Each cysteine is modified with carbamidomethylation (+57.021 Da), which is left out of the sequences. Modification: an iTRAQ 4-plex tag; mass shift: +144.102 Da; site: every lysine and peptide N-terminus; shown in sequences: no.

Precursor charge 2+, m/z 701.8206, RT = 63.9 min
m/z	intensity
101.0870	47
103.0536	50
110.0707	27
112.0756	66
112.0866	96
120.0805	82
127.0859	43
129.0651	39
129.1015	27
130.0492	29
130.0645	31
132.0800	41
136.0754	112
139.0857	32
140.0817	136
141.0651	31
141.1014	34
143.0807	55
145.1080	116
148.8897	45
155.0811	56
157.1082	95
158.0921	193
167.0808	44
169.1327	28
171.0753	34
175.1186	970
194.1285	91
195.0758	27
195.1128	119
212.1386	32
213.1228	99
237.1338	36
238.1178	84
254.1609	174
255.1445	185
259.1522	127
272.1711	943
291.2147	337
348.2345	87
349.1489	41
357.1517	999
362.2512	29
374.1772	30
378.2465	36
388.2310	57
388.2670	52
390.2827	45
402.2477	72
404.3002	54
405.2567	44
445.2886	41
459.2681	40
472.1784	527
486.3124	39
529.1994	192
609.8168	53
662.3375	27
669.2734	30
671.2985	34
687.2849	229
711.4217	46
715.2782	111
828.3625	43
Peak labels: {"y1 +R": 175.1186, "y2 +P": 272.1711, "b2 +DN(-nh3)": 357.1517, "b3 +D": 472.1784, "b4 +G": 529.1994, "b5 +W": 715.2782, "b6 +L": 828.3625, "y1-H2O": 157.1082, "y1-NH3": 158.0921, "y2-H2O": 254.1609, "y2-NH3": 255.1445, "a5": 687.2849, "R-NH3 immonium": 112.0866, "tag ion": 145.1080}
Possible peptides: {"DN(-nh3)DGWLTSDPR": "more likely than not"}
Neutral mass: 1401.627 Da

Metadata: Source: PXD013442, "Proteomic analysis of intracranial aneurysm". The biological material was derived from Homo sapiens. Conditions of this sample: material: brain vessel tissue; groups in itraq mix: control and three intracranial aneurysm subgroups (pooled). Proteins were proteolysed with trypsin. MS2 spectra: HCD, acquired on LTQ Orbitrap.